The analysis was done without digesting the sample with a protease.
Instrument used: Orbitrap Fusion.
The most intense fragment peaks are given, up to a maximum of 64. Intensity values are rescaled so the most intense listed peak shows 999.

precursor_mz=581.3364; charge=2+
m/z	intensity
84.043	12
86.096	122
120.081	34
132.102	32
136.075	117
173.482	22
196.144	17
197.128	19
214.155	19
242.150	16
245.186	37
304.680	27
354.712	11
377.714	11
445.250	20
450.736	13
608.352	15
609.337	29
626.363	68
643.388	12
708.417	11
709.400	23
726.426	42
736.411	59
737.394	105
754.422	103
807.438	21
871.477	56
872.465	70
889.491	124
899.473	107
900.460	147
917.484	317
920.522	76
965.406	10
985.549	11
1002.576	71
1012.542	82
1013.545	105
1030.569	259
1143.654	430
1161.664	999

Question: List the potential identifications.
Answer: QLLRDQYLL
Posterior probability: 99%

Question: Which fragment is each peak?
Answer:
y(1): 132.102
y(2): 245.186
y(6): 807.438
y(7): 920.522
b(2): 242.150
b(5): 626.363
b(6): 754.422
b(6)++: 377.714
b(7): 917.484
b(8): 1030.569
b(5)-H2O: 608.352
b(5)-NH3: 609.337
b(5)-H2O++: 304.680
b(6)-H2O: 736.411
b(6)-NH3: 737.394
b(7)-H2O: 899.473
b(7)-NH3: 900.460
b(7)-NH3++: 450.736
b(8)-NH3: 1013.545
a(2): 214.155
a(6): 726.426
a(7): 889.491
a(8): 1002.576
precursor: 1161.664
Q-NH3 immonium: 84.043
L/I immonium: 86.096
Y immonium: 136.075

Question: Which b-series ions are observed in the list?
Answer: b2, b5, b6, b7 and b8.

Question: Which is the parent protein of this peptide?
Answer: RAB11-binding protein RELCH (RELCH, Q9P260), residues 100 to 108.

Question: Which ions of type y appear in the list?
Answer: y1, y2, y6 and y7.